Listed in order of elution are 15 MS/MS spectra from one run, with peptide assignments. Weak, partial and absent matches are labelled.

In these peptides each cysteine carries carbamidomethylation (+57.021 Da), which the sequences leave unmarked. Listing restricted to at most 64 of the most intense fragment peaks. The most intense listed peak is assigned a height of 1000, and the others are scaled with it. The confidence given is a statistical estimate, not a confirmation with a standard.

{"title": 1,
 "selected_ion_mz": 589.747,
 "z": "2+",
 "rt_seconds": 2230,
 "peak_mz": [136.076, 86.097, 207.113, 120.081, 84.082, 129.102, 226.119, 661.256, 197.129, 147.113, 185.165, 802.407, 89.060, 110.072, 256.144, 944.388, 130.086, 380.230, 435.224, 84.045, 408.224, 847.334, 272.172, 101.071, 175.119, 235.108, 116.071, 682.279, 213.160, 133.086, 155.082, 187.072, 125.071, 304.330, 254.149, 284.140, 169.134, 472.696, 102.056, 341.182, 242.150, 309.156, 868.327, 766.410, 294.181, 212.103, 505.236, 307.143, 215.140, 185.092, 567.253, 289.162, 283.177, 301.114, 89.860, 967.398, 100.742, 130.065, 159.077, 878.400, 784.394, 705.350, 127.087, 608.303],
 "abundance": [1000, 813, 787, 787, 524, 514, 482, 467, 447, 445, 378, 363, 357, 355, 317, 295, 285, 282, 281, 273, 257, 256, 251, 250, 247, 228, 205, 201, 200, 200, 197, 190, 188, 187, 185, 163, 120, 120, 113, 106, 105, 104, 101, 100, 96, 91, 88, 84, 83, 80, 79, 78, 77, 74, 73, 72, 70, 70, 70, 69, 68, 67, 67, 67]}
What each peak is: none made
Suggested sequence: not identified

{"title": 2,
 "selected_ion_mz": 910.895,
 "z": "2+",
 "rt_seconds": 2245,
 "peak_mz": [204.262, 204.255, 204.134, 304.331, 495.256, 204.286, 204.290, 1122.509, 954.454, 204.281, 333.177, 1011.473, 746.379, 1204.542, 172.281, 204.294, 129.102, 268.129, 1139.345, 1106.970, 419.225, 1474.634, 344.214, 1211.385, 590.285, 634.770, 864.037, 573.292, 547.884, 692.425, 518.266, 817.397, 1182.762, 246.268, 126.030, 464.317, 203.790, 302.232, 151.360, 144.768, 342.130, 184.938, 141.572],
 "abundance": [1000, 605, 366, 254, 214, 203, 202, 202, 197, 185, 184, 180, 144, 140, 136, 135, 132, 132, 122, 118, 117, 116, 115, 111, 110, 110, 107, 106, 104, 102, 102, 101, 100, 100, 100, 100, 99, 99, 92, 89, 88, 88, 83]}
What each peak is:
- 204.134: y(2) +GK
- 419.225: y(4) +SQ
- 590.285: y(6) +GN
- 746.379: y(8) +GV
- 1204.542: y(12)
- 129.102: y(1)-H2O
- 342.130: b(3)-H2O
Suggested sequence: EETEQDVEDGVGNSQGK, probability 0.90
Elemental formula: C71H113N21O35

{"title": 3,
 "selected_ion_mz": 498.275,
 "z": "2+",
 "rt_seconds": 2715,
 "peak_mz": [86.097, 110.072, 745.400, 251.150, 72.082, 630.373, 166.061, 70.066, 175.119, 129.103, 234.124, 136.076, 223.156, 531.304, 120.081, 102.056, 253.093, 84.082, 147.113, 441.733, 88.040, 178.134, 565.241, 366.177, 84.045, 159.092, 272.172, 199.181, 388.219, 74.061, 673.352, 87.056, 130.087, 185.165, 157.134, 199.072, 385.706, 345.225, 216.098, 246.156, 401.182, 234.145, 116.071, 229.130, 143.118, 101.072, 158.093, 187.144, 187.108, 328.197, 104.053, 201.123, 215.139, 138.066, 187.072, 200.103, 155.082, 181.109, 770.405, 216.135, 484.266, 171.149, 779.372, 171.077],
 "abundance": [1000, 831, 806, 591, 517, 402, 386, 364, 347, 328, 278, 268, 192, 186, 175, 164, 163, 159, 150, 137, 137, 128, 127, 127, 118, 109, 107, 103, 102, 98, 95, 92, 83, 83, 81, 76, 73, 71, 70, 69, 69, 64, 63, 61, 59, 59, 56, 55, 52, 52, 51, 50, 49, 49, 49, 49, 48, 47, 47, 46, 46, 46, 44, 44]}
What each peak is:
- 175.119: y(1) +R
- 246.156: y(2) +A
- 345.225: y(3) +V
- 531.304: y(4) +W
- 630.373: y(5) +V
- 745.400: y(6) +D
- 441.733: y(7)++ +H
- 251.150: b(2) +LH
- 366.177: b(3) +D
- 158.093: y(1)-NH3
- 229.130: y(2)-NH3
- 328.197: y(3)-NH3
- 223.156: a(2)
- 253.093: int. HD
- 401.182: int. DVW
- 72.082: V immonium
- 86.097: L/I immonium
- 88.040: D immonium
- 110.072: H immonium
- 159.092: W immonium
Suggested sequence: LHDVWVAR, probability 0.99
Elemental formula: C46H70N14O11

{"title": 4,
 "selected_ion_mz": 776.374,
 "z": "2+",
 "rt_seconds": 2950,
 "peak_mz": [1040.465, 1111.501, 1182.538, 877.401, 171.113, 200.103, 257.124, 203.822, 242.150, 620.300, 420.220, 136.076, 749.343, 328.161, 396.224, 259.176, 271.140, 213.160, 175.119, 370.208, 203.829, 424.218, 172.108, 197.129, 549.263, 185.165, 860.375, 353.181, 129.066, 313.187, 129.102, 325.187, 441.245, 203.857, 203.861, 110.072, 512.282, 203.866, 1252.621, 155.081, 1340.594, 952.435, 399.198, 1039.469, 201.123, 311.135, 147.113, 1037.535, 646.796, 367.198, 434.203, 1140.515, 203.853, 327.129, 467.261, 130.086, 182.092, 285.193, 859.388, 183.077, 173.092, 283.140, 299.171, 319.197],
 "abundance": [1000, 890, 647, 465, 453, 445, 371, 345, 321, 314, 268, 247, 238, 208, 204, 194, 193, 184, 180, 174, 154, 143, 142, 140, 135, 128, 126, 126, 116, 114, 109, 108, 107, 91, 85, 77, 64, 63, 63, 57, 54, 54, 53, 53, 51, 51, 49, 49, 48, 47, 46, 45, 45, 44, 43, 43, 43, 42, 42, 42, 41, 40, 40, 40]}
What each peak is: none made
Suggested sequence: not identified

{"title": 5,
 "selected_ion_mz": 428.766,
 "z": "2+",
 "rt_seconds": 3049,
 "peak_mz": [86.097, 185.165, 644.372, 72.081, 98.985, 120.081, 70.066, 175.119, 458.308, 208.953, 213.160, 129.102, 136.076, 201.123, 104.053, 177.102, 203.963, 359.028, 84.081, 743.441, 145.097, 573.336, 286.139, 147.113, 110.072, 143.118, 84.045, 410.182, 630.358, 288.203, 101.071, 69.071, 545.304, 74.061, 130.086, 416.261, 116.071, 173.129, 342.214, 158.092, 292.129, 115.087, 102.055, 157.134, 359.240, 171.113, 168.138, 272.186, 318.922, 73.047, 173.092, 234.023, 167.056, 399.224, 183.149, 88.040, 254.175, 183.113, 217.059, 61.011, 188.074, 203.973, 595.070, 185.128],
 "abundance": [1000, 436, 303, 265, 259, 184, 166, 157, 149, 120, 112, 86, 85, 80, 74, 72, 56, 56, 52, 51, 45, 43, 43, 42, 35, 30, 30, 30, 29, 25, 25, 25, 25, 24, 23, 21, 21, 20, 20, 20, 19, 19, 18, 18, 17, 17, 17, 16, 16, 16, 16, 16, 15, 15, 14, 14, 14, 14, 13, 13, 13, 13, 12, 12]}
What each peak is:
- 175.119: y(1) +R
- 359.240: y(3) +LA
- 458.308: y(4) +V
- 573.336: y(5) +D
- 644.372: y(6) +A
- 743.441: y(7) +V
- 213.160: b(2) +IV
- 399.224: b(4) +AD
- 158.092: y(1)-NH3
- 342.214: y(3)-NH3
- 185.165: a(2)
- 143.118: int. VA-CO
- 157.134: int. LA-CO
- 171.113: int. VA
- 185.128: int. LA
- 286.139: int. VAD
- 72.081: V immonium
- 86.097: L/I immonium
- 88.040: D immonium
Suggested sequence: IVADVLAR, probability 0.90
Elemental formula: C38H69N11O11

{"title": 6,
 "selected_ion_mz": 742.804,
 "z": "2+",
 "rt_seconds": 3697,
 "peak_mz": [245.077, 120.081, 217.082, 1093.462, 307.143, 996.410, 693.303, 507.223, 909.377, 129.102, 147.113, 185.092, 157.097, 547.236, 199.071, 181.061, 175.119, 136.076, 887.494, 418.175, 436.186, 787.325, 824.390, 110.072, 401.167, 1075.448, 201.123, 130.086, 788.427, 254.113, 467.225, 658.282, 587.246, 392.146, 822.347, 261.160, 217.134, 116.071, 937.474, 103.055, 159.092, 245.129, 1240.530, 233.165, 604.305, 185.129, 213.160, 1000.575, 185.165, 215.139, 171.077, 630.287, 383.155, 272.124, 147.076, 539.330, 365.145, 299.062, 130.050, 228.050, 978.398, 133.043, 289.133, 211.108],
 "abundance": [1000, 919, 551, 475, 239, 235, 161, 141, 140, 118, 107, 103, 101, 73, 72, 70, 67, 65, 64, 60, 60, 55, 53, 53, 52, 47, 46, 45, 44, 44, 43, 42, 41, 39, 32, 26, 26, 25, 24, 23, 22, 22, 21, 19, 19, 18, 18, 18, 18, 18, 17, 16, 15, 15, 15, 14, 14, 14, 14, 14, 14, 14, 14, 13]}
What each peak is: none made
Suggested sequence: not identified

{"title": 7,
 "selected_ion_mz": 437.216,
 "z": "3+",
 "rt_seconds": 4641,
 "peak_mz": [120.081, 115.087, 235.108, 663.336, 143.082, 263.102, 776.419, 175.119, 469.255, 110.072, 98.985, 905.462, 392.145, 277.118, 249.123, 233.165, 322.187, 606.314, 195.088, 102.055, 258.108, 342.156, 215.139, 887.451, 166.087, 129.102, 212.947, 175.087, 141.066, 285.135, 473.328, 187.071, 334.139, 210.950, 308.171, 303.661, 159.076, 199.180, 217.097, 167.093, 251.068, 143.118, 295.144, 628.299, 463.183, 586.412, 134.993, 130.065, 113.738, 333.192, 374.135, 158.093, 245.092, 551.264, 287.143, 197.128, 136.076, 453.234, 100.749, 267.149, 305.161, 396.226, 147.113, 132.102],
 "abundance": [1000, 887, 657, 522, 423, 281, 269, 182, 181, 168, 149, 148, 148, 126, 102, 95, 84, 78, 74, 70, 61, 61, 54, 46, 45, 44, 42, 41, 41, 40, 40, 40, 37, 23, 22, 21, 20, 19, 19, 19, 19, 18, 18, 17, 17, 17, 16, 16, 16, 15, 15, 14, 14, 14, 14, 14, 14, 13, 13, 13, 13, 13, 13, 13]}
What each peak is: none made
Suggested sequence: no confident match

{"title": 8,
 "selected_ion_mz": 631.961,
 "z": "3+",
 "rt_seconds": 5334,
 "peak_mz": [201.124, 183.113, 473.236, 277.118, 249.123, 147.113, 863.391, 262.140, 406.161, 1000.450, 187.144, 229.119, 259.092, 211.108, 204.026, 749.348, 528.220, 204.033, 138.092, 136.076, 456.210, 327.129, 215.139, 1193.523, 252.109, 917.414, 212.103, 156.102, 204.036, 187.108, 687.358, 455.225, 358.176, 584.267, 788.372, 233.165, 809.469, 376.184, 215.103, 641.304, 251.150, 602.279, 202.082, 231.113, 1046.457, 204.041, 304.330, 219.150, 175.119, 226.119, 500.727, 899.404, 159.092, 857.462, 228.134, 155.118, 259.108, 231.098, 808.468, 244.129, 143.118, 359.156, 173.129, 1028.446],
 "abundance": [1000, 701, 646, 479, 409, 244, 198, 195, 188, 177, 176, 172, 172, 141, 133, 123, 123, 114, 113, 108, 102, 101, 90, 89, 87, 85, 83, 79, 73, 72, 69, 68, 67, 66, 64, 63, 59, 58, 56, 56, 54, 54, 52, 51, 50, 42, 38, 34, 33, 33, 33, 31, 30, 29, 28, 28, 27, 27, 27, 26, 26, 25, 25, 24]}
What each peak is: none made
Suggested sequence: unassigned

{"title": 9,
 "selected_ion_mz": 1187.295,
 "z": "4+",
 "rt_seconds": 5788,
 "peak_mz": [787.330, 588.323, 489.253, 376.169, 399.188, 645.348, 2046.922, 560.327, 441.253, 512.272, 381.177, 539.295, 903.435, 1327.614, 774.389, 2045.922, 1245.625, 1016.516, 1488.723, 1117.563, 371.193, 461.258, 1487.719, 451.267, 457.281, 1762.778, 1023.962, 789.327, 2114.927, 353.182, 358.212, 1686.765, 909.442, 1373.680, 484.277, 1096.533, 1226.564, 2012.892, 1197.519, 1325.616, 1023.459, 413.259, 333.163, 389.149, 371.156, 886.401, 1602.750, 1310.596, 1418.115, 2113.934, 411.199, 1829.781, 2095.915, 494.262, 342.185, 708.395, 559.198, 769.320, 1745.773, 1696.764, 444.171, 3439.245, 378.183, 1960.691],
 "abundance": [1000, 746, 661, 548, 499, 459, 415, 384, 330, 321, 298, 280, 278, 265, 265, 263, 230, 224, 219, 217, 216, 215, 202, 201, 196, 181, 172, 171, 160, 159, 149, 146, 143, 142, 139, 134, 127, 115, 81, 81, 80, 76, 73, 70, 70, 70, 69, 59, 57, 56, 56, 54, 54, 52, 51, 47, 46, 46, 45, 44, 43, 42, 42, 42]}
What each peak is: none made
Suggested sequence: no peptide assigned

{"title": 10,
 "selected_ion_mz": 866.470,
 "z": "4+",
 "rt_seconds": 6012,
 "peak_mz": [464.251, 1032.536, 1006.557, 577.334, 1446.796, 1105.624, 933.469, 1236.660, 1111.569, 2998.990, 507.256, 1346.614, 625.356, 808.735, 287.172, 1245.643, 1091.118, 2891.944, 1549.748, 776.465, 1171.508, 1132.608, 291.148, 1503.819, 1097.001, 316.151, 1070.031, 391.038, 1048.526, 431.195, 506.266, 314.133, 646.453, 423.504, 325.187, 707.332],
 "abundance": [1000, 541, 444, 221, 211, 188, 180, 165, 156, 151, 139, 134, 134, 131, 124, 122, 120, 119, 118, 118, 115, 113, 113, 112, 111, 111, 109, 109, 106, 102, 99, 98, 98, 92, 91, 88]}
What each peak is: none made
Suggested sequence: no confident match

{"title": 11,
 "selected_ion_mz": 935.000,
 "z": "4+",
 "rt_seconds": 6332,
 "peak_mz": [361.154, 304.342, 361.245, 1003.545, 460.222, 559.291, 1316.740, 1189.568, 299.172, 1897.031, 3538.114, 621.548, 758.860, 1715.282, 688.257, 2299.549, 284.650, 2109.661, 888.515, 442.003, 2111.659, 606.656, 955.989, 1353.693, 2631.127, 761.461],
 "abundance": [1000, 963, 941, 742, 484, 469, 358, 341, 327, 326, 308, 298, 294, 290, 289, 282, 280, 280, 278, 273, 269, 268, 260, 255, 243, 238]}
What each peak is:
- 361.245: y(3) +LTK
- 888.515: y(8)
- 1003.545: y(9) +D
- 1316.740: y(12) +TLV
- 361.154: b(3) +NVM[Oxidation]
- 460.222: b(4) +V
- 559.291: b(5) +V
- 1189.568: b(13)
- 299.172: int. AQV
Suggested sequence: NVM[Oxidation]VVGSGLMGAGIAQVAAVTNHQVTLVDQTNAILTK, probability 0.60; else none of these, probability 0.40

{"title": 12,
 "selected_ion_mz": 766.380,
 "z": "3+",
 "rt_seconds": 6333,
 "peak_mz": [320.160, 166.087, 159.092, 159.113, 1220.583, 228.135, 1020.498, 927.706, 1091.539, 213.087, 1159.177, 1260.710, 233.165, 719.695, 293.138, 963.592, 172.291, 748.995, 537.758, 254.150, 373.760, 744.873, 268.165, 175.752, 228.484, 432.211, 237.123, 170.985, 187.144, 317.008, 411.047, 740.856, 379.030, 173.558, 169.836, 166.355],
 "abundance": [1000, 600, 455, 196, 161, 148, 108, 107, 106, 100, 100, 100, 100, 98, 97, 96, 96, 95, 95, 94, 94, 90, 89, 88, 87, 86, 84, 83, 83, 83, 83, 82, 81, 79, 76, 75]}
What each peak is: none made
Suggested sequence: unassigned

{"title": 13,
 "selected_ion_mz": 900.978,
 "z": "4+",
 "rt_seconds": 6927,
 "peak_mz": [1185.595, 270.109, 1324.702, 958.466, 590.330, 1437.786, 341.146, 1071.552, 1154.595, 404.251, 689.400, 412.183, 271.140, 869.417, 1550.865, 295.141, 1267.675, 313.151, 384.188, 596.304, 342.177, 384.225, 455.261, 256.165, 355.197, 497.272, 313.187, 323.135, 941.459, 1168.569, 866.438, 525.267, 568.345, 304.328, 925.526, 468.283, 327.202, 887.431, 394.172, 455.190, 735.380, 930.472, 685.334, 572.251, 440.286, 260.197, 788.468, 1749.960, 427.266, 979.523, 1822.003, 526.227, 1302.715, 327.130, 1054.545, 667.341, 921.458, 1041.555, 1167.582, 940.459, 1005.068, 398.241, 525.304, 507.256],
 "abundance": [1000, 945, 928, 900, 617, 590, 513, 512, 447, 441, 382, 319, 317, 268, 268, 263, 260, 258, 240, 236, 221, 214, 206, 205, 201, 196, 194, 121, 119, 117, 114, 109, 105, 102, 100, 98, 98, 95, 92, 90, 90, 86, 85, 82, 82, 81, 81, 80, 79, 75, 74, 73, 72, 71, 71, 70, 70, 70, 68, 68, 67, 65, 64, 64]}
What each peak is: none made
Suggested sequence: no confident match

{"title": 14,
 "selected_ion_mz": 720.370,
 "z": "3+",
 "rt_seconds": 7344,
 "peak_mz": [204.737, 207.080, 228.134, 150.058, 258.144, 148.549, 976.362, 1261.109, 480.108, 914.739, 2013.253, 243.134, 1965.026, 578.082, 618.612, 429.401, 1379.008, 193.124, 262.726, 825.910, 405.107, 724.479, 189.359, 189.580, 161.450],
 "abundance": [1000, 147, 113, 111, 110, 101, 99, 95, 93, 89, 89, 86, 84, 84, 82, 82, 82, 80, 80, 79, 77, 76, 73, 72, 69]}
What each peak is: none made
Suggested sequence: unidentified

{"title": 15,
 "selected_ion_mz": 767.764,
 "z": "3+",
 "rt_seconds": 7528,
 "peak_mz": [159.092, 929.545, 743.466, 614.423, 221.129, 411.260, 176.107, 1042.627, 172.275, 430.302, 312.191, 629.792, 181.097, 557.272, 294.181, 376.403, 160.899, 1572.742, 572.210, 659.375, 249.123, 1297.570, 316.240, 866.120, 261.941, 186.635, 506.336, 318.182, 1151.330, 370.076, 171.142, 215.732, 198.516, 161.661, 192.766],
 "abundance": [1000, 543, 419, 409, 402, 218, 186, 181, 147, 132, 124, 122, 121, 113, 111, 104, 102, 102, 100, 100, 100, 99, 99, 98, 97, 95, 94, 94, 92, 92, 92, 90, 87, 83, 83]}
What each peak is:
- 430.302: y(4)
- 614.423: y(6) +AL
- 743.466: y(7) +E
- 929.545: y(8) +W
- 1042.627: y(9) +L
- 249.123: b(2) +FT
- 659.375: b(6)
- 221.129: a(2)
- 318.182: a(3)
- 294.181: int. PTL-H2O
- 312.191: int. PTL
- 411.260: int. PTLV
- 557.272: int. EQLW
- 159.092: W immonium
Suggested sequence: FTPTLVITEEQLWEALGIIK, probability 0.90
Elemental formula: C109H173N23O31

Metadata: The protease here was trypsin. Run on Q Exactive.